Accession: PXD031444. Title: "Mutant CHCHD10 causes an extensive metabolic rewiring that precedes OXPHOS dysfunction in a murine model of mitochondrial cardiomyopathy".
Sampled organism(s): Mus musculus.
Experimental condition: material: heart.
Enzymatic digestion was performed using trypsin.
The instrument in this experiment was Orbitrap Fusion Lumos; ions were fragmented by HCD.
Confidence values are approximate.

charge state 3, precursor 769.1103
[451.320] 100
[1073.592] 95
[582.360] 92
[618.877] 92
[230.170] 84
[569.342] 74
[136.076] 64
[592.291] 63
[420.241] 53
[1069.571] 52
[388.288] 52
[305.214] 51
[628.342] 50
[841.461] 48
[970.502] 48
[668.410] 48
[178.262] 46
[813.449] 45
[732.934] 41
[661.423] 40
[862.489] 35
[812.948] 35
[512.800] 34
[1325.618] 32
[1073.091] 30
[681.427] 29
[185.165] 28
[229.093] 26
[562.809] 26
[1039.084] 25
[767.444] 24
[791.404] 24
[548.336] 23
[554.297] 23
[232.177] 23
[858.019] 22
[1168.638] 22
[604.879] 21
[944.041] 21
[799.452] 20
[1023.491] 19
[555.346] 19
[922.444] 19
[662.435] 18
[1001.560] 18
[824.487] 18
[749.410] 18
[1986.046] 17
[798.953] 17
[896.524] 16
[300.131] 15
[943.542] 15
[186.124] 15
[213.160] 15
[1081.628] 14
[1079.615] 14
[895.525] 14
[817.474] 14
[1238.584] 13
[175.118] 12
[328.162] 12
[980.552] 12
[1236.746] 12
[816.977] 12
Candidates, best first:
1. [TMTpro]-DGDK[TMTpro]LVVEC[Carbamidomethyl]VMK[TMTpro], probability 0.99
Mods: a TMTpro tag on the N-terminus, a TMTpro tag on K4, carbamidomethylation on C9 and a TMTpro tag on K12
Molecular formula: C82[13C]21H176N18[15N]6O29S2
Monoisotopic mass: 2304.3003 Da
Share of listed intensity explained: 52%
Bonds covered: 10 of 11
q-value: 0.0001
Precursor neutral mass: 2304.309 Da
Stretches of unproven order: G2-D3
Assigned peaks: y1 451.320 | y2 582.360 | y3 681.427 | y4 841.461 | y5 970.502 | y6 1069.571 | y7 1168.638 | y11^2+ 943.542 | b1 420.241 | b3 592.291 | b4^2+ 512.800 | b5^2+ 569.342 | b6 1236.746 | b6^2+ 618.877 | b7^2+ 668.410 | b8^2+ 732.934 | b9^2+ 812.948 | b10^2+ 862.489 | int. LV-28 185.165 | int. LV 213.160 | int. DK[TMTpro] 548.336 | int. DK[TMTpro]L 661.423 | tag ion 305.214 | b9^2+ 13C 813.449 | y11^2+ 13C 944.041